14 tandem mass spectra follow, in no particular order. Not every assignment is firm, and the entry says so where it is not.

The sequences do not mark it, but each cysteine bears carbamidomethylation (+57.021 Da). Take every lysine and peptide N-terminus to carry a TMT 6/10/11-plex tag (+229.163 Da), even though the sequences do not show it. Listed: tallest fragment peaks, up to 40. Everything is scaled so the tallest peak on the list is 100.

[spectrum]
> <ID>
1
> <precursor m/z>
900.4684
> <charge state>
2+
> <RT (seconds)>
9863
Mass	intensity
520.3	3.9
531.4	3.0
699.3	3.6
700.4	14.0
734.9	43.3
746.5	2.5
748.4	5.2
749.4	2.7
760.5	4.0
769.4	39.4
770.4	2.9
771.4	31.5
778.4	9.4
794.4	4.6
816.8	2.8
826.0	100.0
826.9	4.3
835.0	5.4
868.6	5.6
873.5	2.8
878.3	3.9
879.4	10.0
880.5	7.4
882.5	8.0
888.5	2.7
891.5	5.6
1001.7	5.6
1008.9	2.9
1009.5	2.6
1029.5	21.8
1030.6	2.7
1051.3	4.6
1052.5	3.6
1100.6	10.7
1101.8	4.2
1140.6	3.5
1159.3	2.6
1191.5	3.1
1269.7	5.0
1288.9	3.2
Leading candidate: NQDLAPNSAEQASIL
Estimated confidence: strong, 90%
Theoretical neutral mass: 1798.9264 Da
Intensity explained: 26%
Precursor neutral mass: 1798.922 Da
Peaks accounted for: y5 (531.4), b4 (700.4), b5 (771.4), b6 (868.6), p-H2O^2 (891.5), y10 (1029.5), y10+i (1030.6), y11 (1100.6), b9 (1140.6), b10 (1269.7)

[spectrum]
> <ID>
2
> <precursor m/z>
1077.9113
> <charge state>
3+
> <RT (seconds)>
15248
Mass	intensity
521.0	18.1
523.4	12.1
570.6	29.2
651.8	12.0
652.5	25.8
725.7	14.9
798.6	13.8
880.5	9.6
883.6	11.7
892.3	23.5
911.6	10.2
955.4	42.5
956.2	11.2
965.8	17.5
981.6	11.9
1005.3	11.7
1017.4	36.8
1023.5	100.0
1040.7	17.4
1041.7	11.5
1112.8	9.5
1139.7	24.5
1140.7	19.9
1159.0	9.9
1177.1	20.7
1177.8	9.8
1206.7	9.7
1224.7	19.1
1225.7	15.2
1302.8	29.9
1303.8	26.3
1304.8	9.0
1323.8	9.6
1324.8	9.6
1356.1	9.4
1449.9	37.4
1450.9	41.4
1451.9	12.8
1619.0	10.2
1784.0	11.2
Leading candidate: DVGILALEVYFPAQYVDQTDLEKF
Estimated confidence: very strong, 99%
Theoretical neutral mass: 3230.7157 Da
Intensity explained: 66%
Taxon: Rattus norvegicus
Precursor neutral mass: 3230.712 Da
Peaks accounted for: b8^2 (521.0), y2 (523.4), b9^2 (570.6), y3 (652.5), b11^2 (725.7), b6 (798.6), y5 (880.5), y13^2 (892.3), b7 (911.6), b15^2 (955.4), y14^2 (965.8), y6 (981.6), b8 (1040.7), b8+i (1041.7), b9 (1139.7), b9+i (1140.7), b19^2 (1177.1), y8-H2O (1206.7), y8 (1224.7), y8+i (1225.7), b10 (1302.8), b10+i (1303.8), y9 (1323.8), y9+i (1324.8), b11 (1449.9), b11+i (1450.9)

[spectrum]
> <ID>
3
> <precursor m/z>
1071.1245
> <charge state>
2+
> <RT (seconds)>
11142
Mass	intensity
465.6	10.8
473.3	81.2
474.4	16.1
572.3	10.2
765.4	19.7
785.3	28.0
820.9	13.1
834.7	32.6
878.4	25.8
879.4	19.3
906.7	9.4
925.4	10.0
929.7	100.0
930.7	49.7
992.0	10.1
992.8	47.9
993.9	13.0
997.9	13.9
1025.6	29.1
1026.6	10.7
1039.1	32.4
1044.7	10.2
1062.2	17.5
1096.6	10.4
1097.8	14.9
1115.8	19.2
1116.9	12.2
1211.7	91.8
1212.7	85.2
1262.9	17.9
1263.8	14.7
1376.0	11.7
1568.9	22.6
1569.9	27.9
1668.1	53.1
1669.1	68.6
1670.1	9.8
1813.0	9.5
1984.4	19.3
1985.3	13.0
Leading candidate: VCFELFADKVPK selected as M+1
Estimated confidence: very strong, 99%
Theoretical neutral mass: 2139.2371 Da
Intensity explained: 76%
Precursor neutral mass: 2140.234 Da (M+1 peak)
Peaks accounted for: y2 (473.3), y2+i (474.4), y3 (572.3), b4 (765.4), b9^2 (785.3), b10^2 (834.7), b5 (878.4), y11^2 (906.7), y4 (929.7), y4+i (930.7), b6 (1025.6), b6+i (1026.6), y5 (1044.7), b7 (1096.6), y6-H2O (1097.8), y6 (1115.8), y6+i (1116.9), b8 (1211.7), b8+i (1212.7), y7 (1262.9), y7+i (1263.8), y8 (1376.0), b9 (1568.9), b10 (1668.1), b10+i (1669.1)

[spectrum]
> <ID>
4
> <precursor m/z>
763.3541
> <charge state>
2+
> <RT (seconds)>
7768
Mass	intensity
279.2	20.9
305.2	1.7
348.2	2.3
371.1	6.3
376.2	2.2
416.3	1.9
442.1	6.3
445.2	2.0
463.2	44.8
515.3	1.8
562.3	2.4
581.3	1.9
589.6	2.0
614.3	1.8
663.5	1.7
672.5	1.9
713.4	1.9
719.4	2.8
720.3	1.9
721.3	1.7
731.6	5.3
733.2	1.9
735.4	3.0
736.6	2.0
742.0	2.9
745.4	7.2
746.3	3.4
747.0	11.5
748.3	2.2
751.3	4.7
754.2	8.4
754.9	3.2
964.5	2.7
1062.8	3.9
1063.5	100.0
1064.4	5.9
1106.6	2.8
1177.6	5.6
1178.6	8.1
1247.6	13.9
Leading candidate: M(ox)DATANDVPSPY
Estimated confidence: moderate, 75%
Precursor neutral mass: 1524.694 Da
Peaks accounted for: y2 (279.2), y3-H2O (348.2), y4-H2O (445.2), y4 (463.2), y5 (562.3), b5 (735.4), p-H2O^2 (754.2), b7 (964.5), b8 (1063.5), b8+i (1064.4), b10 (1247.6)

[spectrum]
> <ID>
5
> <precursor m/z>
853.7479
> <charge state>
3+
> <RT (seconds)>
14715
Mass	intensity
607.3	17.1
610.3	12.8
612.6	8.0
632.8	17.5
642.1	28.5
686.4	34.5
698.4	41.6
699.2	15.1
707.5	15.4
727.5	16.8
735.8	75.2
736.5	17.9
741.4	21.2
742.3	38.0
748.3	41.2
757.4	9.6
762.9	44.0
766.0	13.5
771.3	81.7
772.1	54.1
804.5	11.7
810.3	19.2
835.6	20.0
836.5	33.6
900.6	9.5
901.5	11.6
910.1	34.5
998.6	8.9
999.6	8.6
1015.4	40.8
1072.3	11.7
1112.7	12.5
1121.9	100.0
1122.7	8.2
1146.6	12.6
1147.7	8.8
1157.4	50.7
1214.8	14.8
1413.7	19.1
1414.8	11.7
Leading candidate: DIETFYNTSIEEM(ox)PLNVADL
Estimated confidence: strong, 90%
Theoretical neutral mass: 2558.2301 Da
Intensity explained: 48%
Precursor neutral mass: 2558.222 Da
Peaks accounted for: b10-H2O^2 (698.4), b10^2 (707.5), y7 (741.4), b11-H2O^2 (762.9), b5 (835.6), b12^2 (836.5), b13^2 (910.1), b6 (998.6), b15^2 (1015.4), b16^2 (1072.3), b7 or b17-H2O^2 (1112.7), b17^2 (1121.9), y10 (1146.6), y10+i (1147.7), b18^2 (1157.4), b19^2 (1214.8), b10 (1413.7), b10+i (1414.8)

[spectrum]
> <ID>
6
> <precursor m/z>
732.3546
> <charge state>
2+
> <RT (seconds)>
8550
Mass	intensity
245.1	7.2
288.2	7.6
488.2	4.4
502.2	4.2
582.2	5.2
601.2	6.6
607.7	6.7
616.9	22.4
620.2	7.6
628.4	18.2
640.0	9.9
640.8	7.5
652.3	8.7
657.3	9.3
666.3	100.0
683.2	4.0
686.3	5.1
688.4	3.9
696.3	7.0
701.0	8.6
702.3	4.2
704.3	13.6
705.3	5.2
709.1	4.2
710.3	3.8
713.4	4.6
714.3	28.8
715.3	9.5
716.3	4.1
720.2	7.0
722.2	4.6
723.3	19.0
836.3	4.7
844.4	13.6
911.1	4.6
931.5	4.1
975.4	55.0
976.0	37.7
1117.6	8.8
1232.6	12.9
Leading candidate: DLGLSESGEDVN
Estimated confidence: strong, 90%
Theoretical neutral mass: 1462.6990 Da
Intensity explained: 17%
Taxon: Rattus norvegicus
Precursor neutral mass: 1462.695 Da
Peaks accounted for: y6 (620.2), b4 (628.4), p-H2O^2 (723.3), y8 (836.3), b6 (844.4), b9 (1117.6), b10 (1232.6)

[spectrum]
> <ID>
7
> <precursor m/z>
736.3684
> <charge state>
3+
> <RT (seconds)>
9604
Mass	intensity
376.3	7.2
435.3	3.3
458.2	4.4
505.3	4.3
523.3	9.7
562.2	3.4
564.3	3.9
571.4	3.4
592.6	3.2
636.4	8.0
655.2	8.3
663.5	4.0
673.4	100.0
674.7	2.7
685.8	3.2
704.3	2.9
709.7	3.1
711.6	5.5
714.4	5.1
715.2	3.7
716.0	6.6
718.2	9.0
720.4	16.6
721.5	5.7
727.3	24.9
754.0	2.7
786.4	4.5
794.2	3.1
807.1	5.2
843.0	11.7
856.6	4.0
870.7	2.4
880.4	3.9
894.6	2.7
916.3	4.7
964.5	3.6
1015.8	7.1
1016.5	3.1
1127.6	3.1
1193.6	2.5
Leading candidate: SQFQDEYSLDEIM(ox)K
Estimated confidence: strong, 90%
Theoretical neutral mass: 2206.0869 Da
Intensity explained: 27%
Precursor neutral mass: 2206.083 Da
Peaks accounted for: y1 (376.3), y2-H2O (505.3), y2 (523.3), y3 (636.4), b9-H2O^2 (655.2), b4 (720.4), b4+i (721.5), b11^2 (786.4), b12^2 (843.0), y5 (880.4), b6 (964.5), b7 (1127.6)

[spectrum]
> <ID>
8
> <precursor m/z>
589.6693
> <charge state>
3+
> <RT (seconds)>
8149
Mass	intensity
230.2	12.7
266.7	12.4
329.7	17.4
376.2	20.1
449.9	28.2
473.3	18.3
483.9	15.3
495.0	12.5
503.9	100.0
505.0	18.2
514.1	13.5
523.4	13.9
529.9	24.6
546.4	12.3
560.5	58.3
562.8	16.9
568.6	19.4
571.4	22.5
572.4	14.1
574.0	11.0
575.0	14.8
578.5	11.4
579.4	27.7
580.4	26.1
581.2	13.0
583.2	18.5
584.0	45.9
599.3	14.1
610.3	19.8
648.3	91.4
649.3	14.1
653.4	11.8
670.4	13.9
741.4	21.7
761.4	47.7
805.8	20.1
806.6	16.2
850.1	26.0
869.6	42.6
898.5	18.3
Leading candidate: VLEVAQHLGESTVR
Estimated confidence: very strong, 99%
Theoretical neutral mass: 1765.9889 Da
Intensity explained: 56%
Precursor neutral mass: 1765.986 Da
Peaks accounted for: y8^2 (449.9), b7-H2O^2 (495.0), b7^2 (503.9), y9^2 (514.1), b8^2 (560.5), b3 (571.4), p-H2O^3 (584.0), y6 (648.3), y6+i (649.3), b10^2 (653.4), b4 (670.4), b5 (741.4), y7 (761.4), b6 (869.6), y8 (898.5)

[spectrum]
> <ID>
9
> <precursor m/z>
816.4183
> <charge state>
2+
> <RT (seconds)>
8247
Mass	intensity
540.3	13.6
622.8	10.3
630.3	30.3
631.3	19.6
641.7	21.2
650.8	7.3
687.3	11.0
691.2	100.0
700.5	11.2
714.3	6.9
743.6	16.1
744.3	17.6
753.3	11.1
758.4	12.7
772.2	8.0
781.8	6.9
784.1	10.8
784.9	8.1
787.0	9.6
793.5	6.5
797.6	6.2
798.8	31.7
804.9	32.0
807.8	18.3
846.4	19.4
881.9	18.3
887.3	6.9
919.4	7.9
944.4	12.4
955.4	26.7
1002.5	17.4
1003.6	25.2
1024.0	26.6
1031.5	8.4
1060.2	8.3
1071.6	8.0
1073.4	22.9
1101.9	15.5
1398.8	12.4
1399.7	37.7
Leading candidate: GEDVPLTEQTVSQ
Estimated confidence: weak, 45%
Precursor neutral mass: 1630.822 Da
Peaks accounted for: b4 (630.3), y6 (691.2), y8-H2O (887.3), y9 (1002.5), b11 (1398.8)

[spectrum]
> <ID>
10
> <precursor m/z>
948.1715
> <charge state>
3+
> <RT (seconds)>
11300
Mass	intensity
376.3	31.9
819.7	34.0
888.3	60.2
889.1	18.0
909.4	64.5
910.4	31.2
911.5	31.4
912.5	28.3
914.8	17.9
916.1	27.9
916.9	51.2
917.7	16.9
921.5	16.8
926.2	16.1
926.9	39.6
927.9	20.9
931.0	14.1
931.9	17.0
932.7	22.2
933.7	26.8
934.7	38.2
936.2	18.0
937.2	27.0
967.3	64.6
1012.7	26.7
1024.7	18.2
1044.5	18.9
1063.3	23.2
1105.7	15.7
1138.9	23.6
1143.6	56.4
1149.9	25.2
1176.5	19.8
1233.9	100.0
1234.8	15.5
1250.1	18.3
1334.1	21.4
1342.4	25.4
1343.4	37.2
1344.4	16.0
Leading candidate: NSLSYDCIGRLEVGTETIIDK selected as M+1
Estimated confidence: very strong, 98%
Theoretical neutral mass: 2840.4996 Da
Intensity explained: 40%
Taxon: Rattus norvegicus
Precursor neutral mass: 2841.493 Da (M+1 peak)
Peaks accounted for: y1 (376.3), b12^2 (819.7), b6 (909.4), b6+i (910.4), y15^2 (967.3), b16^2 (1012.7), y16^2 (1024.7), b17^2 (1063.3), y8 (1105.7), y18^2 (1149.9), b19^2 (1176.5), b20^2 (1233.9), y20^2 (1250.1)

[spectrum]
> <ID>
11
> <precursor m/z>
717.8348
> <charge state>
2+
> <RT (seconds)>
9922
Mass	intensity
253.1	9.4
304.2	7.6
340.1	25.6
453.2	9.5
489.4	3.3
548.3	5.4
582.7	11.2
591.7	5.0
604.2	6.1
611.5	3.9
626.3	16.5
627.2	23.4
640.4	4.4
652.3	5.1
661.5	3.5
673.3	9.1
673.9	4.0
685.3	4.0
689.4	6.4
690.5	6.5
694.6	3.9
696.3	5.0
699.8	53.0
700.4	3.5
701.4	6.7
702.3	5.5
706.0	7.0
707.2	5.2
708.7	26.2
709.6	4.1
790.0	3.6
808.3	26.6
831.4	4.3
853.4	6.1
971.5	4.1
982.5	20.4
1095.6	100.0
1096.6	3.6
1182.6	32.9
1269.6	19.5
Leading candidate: SFYPEEISSM(ox)
Estimated confidence: very strong, 99%
Theoretical neutral mass: 1433.6587 Da
Intensity explained: 60%
Taxon: Rattus norvegicus
Precursor neutral mass: 1433.655 Da
Peaks accounted for: y2 (253.1), y3 (340.1), y4 (453.2), b3 (627.2), a4 (696.3), p-H2O^2 (708.7), y7 (808.3), b5 (853.4), b6 (982.5), b7 (1095.6), b7+i (1096.6), b8 (1182.6), b9 (1269.6)

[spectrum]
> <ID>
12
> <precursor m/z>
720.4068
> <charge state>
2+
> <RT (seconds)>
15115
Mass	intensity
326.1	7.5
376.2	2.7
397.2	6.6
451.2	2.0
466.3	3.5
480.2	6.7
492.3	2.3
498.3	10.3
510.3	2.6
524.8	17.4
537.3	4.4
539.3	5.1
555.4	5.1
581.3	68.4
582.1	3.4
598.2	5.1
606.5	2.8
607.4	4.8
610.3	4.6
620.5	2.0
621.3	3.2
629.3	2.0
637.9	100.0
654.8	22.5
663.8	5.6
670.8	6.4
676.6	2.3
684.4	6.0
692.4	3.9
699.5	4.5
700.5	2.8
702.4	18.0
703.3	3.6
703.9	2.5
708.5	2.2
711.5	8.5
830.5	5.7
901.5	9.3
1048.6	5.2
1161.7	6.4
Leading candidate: NSSLAGAAFLLF
Estimated confidence: strong, 90%
Theoretical neutral mass: 1438.8023 Da
Intensity explained: 19%
Taxon: Rattus norvegicus
Precursor neutral mass: 1438.799 Da
Peaks accounted for: y4 (539.3), y5 (610.3), b5-H2O (684.4), b5 (702.4), b5+i (703.3), p-H2O^2 (711.5), b7 (830.5), b8 (901.5), b9 (1048.6), b10 (1161.7)

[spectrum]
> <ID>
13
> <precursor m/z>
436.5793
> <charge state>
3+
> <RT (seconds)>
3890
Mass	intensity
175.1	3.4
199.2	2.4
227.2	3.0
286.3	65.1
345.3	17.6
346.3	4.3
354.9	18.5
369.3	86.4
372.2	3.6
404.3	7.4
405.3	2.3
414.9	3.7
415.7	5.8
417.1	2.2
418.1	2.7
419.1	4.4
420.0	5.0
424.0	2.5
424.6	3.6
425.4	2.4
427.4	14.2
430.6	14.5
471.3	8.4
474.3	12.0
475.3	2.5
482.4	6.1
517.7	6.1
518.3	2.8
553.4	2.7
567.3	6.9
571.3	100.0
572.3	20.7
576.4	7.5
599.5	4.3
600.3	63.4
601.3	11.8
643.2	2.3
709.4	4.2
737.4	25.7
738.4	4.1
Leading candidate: AAVEHPEAVR
Estimated confidence: very strong, 99%
Theoretical neutral mass: 1306.7196 Da
Intensity explained: 84%
Precursor neutral mass: 1306.716 Da
Peaks accounted for: y1 (175.1), y5^2 (286.3), y3 (345.3), y6^2 (354.9), b5^2 (369.3), b2 (372.2), y7^2 (419.1), p-H2O^3 (430.6), b3 (471.3), y4 (474.3), y4+i (475.3), b7^2 (482.4), b9^2 (567.3), y5 (571.3), y5+i (572.3), b4 (600.3), b4+i (601.3), b5 (737.4), b5+i (738.4)

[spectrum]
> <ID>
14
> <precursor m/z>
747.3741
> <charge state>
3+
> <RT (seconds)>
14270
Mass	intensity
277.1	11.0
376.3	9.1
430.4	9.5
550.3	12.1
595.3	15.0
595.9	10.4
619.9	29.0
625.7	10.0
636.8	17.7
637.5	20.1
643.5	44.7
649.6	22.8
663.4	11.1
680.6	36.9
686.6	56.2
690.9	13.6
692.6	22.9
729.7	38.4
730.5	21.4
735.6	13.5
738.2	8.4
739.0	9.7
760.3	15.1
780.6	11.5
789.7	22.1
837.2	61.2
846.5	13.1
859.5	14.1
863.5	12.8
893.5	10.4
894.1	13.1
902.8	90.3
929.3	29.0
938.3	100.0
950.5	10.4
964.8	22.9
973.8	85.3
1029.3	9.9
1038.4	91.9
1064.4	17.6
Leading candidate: SQDAEVGDGTTSVTLLAAEF
Estimated confidence: strong, 90%
Theoretical neutral mass: 2239.1059 Da
Intensity explained: 69%
Precursor neutral mass: 2239.100 Da
Peaks accounted for: y2-H2O (277.1), y5 (550.3), b10^2 (595.3), b11-H2O^2 (636.8), y6 (663.4), b12-H2O^2 (680.6), b13-H2O^2 (729.7), b13^2 (739.0), b5 (760.3), b14-H2O^2 (780.6), b14^2 (789.7), b15-H2O^2 (837.2), b6 (859.5), y8 (863.5), b16-H2O^2 (893.5), b16^2 (902.8), b17-H2O^2 (929.3), b17^2 (938.3), y9 (950.5), b18-H2O^2 (964.8), b18^2 (973.8), b19-H2O^2 (1029.3), b19^2 (1038.4)

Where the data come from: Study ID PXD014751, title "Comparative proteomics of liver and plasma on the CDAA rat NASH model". The biological material was derived from Rattus norvegicus. Rats were fed a choline-deficient L-amino acid-defined (CDAA) diet with cholesterol to induce NASH or a choline-supplemented (CSAA) control diet, and liver and plasma were profiled by TMT proteomics at 12 weeks to find fibrosis-predictive plasma biomarkers. Healthy and diseased animals were distributed equally across TMT plexes, and the results were integrated with liver RNA-Seq and histology. Conditions of this sample: strain: Han Wistar (RjHan:WI); time: 12 weeks on diet; diet: CDAA and CSAA animals mixed in one TMT plex. Protease used: trypsin. Instrument used: Orbitrap Fusion Lumos. Fragmentation used: CID. The fragment scans are low resolution (about ±0.5 m/z).